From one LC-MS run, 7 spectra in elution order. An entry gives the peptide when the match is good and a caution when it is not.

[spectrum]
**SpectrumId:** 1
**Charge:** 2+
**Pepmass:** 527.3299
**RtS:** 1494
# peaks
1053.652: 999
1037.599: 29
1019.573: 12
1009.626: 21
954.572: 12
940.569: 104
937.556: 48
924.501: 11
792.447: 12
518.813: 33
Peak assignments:
954.572,y(8)
937.556,y(8)-NH3
792.447,b(7)-NH3
518.813,parent-NH3 2+
1053.652,parent
Candidate: VPARRQTLL
Est. probability: 0.60
Alternatives: none of these - 0.40

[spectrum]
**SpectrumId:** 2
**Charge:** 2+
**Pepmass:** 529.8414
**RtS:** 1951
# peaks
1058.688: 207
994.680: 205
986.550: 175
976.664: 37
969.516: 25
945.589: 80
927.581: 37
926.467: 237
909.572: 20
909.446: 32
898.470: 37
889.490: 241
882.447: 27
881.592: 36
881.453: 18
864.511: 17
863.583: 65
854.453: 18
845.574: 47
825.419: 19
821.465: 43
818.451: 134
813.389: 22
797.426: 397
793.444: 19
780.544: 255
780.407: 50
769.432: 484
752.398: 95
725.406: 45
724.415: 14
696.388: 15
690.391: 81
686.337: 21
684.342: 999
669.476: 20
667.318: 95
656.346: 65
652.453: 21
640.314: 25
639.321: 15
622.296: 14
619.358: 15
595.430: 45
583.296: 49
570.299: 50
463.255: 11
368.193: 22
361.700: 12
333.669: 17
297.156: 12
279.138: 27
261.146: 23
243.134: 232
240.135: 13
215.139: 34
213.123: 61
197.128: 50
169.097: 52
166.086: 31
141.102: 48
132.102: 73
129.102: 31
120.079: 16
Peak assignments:
132.102,y(1) +L
279.138,y(2) +M[Oxidation]
945.589,y(8)
595.430,b(5)
652.453,b(6) +G
780.544,b(7) +K
927.581,b(8) +M[Oxidation]
215.139,y(2)-CH4SO
881.592,y(8)-CH4SO
863.583,b(8)-CH4SO
909.572,b(8)-H2O
Candidate: IVRIIGKM[Oxidation]L
Est. probability: 0.80
Alternatives: none of these - 0.20
Likely interfering peptide: APAQARPTVF [z=2] - y(1) 166.086, b(2) 169.097, b(3) 240.135, b(4) 368.193, y(4) 463.255, y(5) 619.358, y(6) 690.391, y(7) 818.451, y(8) 889.490

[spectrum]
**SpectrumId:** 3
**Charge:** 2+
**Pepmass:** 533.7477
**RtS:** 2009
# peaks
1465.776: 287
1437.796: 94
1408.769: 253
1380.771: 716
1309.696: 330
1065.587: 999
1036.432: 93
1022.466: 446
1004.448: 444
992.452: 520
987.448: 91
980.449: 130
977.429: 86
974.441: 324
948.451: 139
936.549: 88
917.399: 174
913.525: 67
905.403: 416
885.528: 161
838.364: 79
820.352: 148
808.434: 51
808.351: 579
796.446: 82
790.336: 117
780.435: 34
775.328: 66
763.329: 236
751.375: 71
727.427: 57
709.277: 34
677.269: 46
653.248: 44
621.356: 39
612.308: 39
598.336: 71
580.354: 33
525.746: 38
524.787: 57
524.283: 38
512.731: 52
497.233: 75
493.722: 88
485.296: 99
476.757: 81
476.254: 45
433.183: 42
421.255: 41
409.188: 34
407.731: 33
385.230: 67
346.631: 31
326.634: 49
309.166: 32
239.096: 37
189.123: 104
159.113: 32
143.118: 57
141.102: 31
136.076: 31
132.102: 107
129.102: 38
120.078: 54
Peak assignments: nothing assigned
Candidate: no confident match

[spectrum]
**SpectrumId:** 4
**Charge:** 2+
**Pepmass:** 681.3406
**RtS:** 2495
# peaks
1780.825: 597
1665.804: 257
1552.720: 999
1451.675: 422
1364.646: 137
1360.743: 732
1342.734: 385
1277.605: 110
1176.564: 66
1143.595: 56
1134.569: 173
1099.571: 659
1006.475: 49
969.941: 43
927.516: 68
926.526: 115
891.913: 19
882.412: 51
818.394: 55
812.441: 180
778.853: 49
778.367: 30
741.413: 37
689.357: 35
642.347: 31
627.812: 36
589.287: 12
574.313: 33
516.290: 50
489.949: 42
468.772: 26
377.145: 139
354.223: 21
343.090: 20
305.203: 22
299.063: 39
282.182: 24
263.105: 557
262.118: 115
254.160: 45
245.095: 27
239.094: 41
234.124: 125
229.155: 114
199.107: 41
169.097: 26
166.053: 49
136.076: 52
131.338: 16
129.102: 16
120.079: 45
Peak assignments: nothing assigned
Candidate: not identified

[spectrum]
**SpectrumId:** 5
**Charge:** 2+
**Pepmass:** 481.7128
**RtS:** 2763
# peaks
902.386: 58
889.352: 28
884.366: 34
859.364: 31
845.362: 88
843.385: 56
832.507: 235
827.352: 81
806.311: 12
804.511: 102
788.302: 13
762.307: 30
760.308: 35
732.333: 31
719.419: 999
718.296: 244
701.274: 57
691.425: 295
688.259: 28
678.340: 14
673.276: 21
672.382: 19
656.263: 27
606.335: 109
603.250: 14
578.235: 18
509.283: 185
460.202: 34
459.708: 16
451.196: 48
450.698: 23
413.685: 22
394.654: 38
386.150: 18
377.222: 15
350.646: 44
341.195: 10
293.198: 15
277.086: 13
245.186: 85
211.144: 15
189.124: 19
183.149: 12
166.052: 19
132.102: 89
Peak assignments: nothing assigned
Candidate: no reliable match

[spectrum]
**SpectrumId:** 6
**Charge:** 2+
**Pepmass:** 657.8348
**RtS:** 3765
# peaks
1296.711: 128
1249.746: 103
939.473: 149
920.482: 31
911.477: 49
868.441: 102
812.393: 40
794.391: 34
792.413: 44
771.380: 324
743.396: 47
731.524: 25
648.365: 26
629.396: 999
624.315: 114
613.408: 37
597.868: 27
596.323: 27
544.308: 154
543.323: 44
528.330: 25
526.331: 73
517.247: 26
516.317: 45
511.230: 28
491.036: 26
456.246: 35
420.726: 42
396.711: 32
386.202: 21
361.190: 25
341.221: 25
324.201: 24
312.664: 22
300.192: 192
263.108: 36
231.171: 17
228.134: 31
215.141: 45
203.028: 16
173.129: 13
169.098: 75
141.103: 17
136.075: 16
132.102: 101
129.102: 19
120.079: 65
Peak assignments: nothing assigned
Candidate: no peptide assigned

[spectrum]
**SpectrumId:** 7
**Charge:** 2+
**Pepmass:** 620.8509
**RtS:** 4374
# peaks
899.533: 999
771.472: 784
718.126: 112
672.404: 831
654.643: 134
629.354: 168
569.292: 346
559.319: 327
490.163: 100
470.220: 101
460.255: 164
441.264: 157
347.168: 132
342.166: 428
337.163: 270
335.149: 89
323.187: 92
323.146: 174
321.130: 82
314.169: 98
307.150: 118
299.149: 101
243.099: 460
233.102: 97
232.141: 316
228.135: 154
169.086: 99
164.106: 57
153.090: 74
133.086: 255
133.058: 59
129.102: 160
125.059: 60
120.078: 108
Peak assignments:
232.141,y(2) +GR
347.168,y(3) +D
460.255,y(4) +L
559.319,y(5) +V
672.404,y(6) +L
771.472,y(7) +V
899.533,y(8) +Q
243.099,b(2) +[Acetyl]-AE
342.166,b(3) +V
470.220,b(4) +Q
569.292,b(5) +V
441.264,y(8)-H2O 2+
314.169,a(3)
228.135,internal VQ
Candidate: [Acetyl]-AEVQVLVLDGR
Est. probability: 0.99
Organism: Homo sapiens

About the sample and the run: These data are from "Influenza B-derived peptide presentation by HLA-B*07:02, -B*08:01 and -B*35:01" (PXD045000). The biological material was derived from Homo sapiens. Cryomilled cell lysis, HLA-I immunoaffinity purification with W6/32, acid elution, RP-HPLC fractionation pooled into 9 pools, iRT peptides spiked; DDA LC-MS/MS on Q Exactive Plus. Sample conditions: strain: C1R.B*07:02; material: B-lymphoblastoid cells; genotype: transfected with HLA-B*07:02; treatment: uninfected; extract: HLA class I peptides immunopurified with W6/32 antibody; fraction: pool 4. Keep in mind that nobody digested this sample with a protease before measuring it.